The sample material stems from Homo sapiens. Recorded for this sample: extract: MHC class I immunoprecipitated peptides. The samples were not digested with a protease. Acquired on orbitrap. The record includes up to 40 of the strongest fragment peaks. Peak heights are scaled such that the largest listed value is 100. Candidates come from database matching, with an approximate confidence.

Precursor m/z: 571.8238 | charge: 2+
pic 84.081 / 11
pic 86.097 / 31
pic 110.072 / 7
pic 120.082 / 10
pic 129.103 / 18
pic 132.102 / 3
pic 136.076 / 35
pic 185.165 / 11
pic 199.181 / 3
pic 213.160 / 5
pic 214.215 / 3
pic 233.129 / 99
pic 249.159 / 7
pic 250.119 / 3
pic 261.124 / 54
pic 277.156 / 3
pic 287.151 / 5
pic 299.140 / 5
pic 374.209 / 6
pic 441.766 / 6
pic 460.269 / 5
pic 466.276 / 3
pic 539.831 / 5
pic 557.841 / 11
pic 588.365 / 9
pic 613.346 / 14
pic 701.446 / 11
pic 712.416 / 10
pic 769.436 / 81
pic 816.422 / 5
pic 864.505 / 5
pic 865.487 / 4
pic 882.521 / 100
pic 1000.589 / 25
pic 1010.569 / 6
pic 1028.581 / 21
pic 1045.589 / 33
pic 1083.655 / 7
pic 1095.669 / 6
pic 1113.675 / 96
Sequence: PYLGVFRKY (prob. 99%)
Mods: none
Formula: C57H83N13O12
Error: +4.1 ppm
Cleavages seen: 6 of 8
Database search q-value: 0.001
Taxon: Homo sapiens
Measured neutral mass: 1141.633 Da
Explained peaks: 84.081 immonium K-NH3, 86.097 immonium L/I, 120.082 immonium F, 136.076 immonium Y, 233.129 a2, 249.159 int(YL-CO), 261.124 b2, 277.156 int(YL), 374.209 b3, 441.766 y7(2+), 460.269 int(GVFR), 466.276 y3, 613.346 y4, 712.416 y5, 769.436 y6, 865.487 y7-NH3, 882.521 y7, 1045.589 y8